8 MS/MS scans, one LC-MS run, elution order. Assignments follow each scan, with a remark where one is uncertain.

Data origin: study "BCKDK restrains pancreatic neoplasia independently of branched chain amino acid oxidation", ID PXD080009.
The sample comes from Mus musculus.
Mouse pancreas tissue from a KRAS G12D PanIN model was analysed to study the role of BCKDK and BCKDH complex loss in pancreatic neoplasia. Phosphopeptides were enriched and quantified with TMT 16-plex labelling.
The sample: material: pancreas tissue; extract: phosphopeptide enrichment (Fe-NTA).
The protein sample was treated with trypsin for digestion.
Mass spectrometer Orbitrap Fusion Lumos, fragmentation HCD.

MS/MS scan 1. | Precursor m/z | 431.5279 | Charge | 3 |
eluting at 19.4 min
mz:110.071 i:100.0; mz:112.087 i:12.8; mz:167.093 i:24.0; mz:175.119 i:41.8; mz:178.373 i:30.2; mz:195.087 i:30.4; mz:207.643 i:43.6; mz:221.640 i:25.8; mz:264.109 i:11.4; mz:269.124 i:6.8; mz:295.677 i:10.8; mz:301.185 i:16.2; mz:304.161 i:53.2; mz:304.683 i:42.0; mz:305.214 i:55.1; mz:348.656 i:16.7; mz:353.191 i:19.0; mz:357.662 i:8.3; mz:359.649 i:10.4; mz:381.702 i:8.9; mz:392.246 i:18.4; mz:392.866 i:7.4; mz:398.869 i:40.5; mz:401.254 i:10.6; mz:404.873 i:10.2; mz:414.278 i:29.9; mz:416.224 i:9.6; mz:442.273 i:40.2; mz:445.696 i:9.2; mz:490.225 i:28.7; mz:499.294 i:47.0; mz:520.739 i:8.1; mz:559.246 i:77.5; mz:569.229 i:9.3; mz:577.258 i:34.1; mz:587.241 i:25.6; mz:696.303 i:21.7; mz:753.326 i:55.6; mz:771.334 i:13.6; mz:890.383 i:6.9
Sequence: (tmtpro)-HGHS(ph)GEER [confident, 99%]
Mass error: -1.0 ppm
Intensity explained: 68%
Bonds covered: 5 of 7
Ion assignments: 175.119 y1 +R, 304.161 y2 +E, 490.225 y4 +GE, 442.273 b1 +(tmtpro)-H, 221.640 b1^2, 499.294 b2 +G, 559.246 y5-H3PO4, 696.303 y6-H3PO4, 348.656 y6-H3PO4^2, 753.326 y7-H3PO4, 353.191 b4-H3PO4^2, 381.702 b5-H3PO4^2, 414.278 a1, 398.869 p-H3PO4^3, 167.093 int GH-CO, 195.087 int GH, 110.071 imm H, 112.087 imm R-NH3, 305.214 whole tag

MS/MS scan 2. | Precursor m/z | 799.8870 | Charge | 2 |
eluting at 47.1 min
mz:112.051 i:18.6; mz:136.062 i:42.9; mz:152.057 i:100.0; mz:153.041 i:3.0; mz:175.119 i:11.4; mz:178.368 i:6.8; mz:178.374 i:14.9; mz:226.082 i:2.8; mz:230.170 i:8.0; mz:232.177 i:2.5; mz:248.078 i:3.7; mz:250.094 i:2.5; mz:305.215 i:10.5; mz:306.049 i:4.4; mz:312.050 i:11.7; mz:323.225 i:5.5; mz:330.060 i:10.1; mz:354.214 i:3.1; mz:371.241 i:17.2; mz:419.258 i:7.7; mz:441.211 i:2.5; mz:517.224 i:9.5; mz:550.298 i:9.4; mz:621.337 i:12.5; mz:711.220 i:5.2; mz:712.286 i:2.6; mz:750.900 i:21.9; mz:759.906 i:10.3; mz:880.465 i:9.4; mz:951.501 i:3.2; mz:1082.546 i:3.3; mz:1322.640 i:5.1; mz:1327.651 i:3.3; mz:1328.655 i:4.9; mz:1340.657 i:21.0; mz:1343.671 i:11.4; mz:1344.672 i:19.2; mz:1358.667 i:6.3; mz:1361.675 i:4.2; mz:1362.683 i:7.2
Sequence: (tmtpro)-NMAPSQQS(ph)PVR [leaning, 80%] / (tmtpro)-NMAPS(ph)QQSPVR [doubtful, 15%]
Too few site-determining ions to place the modification firmly.
Ion assignments (top candidate): 175.119 y1 +R, 371.241 y3 +PV, 419.258 b1 +(tmtpro)-N, 550.298 b2 +M, 621.337 b3 +A, 354.214 y3-NH3, 880.465 y8-H3PO4, 951.501 y9-H3PO4, 1082.546 y10-H3PO4, 750.900 p-H3PO4^2, 441.211 int PSQQ, 305.215 whole tag

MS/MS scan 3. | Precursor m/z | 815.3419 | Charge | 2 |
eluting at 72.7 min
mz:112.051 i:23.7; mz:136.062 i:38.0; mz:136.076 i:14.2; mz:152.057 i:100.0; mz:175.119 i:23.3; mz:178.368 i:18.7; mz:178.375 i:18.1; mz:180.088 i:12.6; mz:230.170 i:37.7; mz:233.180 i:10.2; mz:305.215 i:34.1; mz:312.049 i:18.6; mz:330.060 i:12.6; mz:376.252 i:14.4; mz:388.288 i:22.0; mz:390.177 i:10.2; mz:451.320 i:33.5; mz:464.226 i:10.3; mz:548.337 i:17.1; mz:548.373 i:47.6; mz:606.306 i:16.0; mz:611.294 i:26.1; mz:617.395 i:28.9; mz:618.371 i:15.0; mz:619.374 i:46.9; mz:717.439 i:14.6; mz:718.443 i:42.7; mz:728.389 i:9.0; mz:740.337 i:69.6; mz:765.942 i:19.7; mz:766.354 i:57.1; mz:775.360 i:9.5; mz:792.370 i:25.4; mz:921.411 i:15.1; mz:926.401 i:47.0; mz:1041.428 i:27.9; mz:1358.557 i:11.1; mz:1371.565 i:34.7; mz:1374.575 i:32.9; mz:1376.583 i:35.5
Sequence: (tmtpro)-ADDADEFGYS(ph)R [confident, 99%]
Mass error: +0.7 ppm
Intensity explained: 35%
Bonds covered: 5 of 10
Ion assignments: 175.119 y1 +R, 376.252 b1 +(tmtpro)-A, 606.306 b3 +DD, 792.370 b5 +AD, 921.411 b6 +E, 464.226 y4-H3PO4, 611.294 y5-H3PO4, 740.337 y6-H3PO4, 926.401 y8-H3PO4, 1041.428 y9-H3PO4, 766.354 p-H3PO4^2, 136.076 imm Y, 305.215 whole tag

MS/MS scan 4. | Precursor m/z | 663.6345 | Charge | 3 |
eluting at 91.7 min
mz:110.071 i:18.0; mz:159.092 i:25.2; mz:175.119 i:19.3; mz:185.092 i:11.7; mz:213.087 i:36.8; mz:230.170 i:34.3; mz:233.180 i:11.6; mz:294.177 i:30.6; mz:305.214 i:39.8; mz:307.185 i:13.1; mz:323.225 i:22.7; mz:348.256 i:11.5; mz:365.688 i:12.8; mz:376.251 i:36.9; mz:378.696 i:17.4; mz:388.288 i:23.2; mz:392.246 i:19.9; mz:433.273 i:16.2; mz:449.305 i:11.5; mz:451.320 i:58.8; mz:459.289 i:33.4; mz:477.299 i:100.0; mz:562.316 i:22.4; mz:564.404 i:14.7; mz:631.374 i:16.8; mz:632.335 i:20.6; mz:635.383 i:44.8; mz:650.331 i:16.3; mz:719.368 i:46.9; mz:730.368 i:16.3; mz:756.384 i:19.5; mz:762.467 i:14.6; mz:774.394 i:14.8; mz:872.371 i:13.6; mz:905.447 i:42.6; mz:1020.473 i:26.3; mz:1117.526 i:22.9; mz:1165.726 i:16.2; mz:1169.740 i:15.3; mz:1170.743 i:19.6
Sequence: (tmtpro)-STS(ph)PDPDWSSQLER [fairly confident, 85%] / (tmtpro)-ST(ph)SPDPDWSSQLER [doubtful, 15%]
Too few site-determining ions to place the modification firmly.
Mass error: -1.6 ppm
Intensity explained: 31%
Bonds covered: 7 of 13
Ion assignments (top candidate): 175.119 y1 +R, 632.335 y5, 719.368 y6 +S, 905.447 y7 +W, 1020.473 y8 +D, 1117.526 y9 +P, 392.246 b1 +(tmtpro)-S, 872.371 b5, 562.316 b3-H3PO4, 774.394 b5-H3PO4, 159.092 imm W, 305.214 whole tag

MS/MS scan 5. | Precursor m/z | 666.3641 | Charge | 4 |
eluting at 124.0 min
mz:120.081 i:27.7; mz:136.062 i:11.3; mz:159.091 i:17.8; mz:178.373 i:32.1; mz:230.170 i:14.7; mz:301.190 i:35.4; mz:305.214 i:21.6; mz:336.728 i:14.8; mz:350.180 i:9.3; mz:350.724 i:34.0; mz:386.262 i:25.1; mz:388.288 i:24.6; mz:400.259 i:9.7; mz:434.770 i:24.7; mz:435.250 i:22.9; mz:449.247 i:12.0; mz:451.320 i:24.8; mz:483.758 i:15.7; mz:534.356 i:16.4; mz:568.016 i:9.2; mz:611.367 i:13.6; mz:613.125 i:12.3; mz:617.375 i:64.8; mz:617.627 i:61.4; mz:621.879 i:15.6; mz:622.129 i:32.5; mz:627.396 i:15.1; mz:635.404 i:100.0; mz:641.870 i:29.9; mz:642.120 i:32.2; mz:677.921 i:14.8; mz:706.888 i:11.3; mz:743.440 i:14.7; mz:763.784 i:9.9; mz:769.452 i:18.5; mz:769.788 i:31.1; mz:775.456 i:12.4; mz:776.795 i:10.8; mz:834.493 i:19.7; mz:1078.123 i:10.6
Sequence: (tmtpro)-RAS(ph)VVS(ph)LMTWK(tmtpro)PSK(tmtpro) [confident, 99%]
Mass error: -1.0 ppm
Intensity explained: 45%
Bonds covered: 8 of 13
Ion assignments: 451.320 y1 +K(tmtpro), 635.404 y3 +PS, 534.356 y4^2 +K(tmtpro), 627.396 y5^2 +W, 677.921 y6^2 +T, 743.440 y7^2 +M, 350.180 b3^2 +(tmtpro)-RAS(ph), 449.247 b5^2 +VV, 834.493 y9-H3PO4^2, 301.190 b3-H3PO4^2, 350.724 b4-H3PO4^2, 400.259 b5-H3PO4^2, 483.758 b6-H3PO4^2, 641.870 p-H3PO4^4, 159.091 imm W, 305.214 whole tag, 642.120 p-H3PO4^4+i

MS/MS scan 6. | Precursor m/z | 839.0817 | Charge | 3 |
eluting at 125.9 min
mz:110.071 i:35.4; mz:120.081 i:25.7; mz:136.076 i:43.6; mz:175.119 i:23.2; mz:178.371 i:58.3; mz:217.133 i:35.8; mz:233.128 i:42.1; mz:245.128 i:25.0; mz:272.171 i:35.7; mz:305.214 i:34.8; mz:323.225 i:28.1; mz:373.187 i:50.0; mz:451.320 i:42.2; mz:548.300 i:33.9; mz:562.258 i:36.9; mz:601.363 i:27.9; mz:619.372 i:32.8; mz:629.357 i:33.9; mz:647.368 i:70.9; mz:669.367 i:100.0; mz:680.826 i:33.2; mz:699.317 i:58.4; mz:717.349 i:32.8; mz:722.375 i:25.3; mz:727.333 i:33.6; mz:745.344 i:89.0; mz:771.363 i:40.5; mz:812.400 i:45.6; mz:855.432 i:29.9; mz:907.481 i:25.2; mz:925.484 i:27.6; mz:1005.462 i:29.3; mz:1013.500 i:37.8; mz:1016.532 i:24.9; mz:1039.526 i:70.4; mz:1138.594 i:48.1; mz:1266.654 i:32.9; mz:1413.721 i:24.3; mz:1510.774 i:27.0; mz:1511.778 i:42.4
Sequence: (tmtpro)-SS(ph)SVPYPFQVNLLHNSEGR [leaning, 70%] / (tmtpro)-S(ph)SSVPYPFQVNLLHNSEGR [doubtful, 20%] / (tmtpro)-SSS(ph)VPYPFQVNLLHNSEGR [doubtful, 10%]
Too few site-determining ions to place the modification firmly.
Ion assignments (top candidate): 175.119 y1 +R, 562.258 y5, 699.317 y6 +H, 812.400 y7 +L, 925.484 y8 +L, 1039.526 y9 +N, 1138.594 y10 +V, 1266.654 y11 +Q, 1413.721 y12 +F, 1510.774 y13 +P, 745.344 b4, 1005.462 b6 +PY, 548.300 b3-H3PO4, 647.368 b4-H3PO4, 727.333 b4-H2O, 907.481 b6-H3PO4, 717.349 a4, 217.133 int PF-CO, 245.128 int PF, 373.187 int PFQ, 110.071 imm H, 120.081 imm F, 136.076 imm Y, 305.214 whole tag, 1511.778 y13+i

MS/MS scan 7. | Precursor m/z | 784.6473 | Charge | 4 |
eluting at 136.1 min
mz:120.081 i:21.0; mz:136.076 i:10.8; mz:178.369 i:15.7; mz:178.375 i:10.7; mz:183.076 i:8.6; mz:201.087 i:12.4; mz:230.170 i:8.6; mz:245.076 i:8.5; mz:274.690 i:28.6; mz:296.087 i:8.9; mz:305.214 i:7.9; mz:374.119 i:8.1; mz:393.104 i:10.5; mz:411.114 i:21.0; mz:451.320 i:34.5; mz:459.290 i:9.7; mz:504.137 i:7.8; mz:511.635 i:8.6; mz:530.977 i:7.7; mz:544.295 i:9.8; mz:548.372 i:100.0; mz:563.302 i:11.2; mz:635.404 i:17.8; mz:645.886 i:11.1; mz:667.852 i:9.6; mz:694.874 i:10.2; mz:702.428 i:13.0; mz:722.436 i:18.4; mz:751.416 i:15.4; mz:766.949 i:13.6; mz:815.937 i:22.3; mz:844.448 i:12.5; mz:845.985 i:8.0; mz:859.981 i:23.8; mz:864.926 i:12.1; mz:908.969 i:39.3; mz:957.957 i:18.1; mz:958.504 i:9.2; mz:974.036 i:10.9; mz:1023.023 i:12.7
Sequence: (tmtpro)-S(ph)SK(tmtpro)AS(ph)LGSLEGEVEAEASSPK(tmtpro) [doubtful, 25%] / (tmtpro)-SSK(tmtpro)AS(ph)LGS(ph)LEGEVEAEASSPK(tmtpro) [doubtful, 15%] / (tmtpro)-SS(ph)K(tmtpro)AS(ph)LGSLEGEVEAEASSPK(tmtpro) [doubtful, 15%] / (tmtpro)-S(ph)SK(tmtpro)ASLGS(ph)LEGEVEAEASSPK(tmtpro) [doubtful, 15%]
Too few site-determining ions to place the modification firmly.
Ion assignments (top candidate): 451.320 y1 +K(tmtpro), 548.372 y2 +P, 274.690 y2^2, 635.404 y3 +S, 722.436 y4 +S, 864.926 b10^2, 957.957 b12^2 +GE, 694.874 b8-H3PO4^2, 751.416 b9-H3PO4^2, 815.937 b10-H3PO4^2, 844.448 b11-H3PO4^2, 908.969 b12-H3PO4^2, 958.504 b13-H3PO4^2, 1023.023 b14-H3PO4^2, 183.076 int EA-H2O, 201.087 int EA, 305.214 whole tag

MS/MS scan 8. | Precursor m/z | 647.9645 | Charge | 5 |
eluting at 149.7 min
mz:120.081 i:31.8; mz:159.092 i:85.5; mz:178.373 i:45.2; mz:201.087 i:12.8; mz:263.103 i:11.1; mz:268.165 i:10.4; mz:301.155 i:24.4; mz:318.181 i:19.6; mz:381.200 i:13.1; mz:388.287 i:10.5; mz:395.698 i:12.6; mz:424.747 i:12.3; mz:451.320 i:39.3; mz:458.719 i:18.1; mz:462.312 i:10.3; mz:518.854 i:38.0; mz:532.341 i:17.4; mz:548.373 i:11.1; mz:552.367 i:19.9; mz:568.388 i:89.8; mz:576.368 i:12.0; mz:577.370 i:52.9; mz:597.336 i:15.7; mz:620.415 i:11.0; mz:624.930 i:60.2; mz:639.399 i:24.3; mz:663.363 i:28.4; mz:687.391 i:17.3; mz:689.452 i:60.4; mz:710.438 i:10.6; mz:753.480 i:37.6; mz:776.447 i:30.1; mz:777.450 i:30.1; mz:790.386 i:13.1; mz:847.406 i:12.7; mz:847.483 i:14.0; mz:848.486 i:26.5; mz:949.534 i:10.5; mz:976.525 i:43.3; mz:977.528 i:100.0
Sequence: (tmtpro)-K(tmtpro)VSLVLEQMQPLGMVS(ph)PASTK(tmtpro) [confident, 99%]
Mass error: -2.5 ppm
Intensity explained: 37%
Bonds covered: 10 of 20
Ion assignments: 451.320 y1 +K(tmtpro), 552.367 y2 +T, 639.399 y3 +S, 710.438 y4 +A, 462.312 b3^2 +(tmtpro)-K(tmtpro)VS, 518.854 b4^2 +L, 568.388 b5^2 +V, 624.930 b6^2 +L, 689.452 b7^2 +E, 753.480 b8^2 +Q, 687.391 y11-H3PO4^2, 268.165 int PLG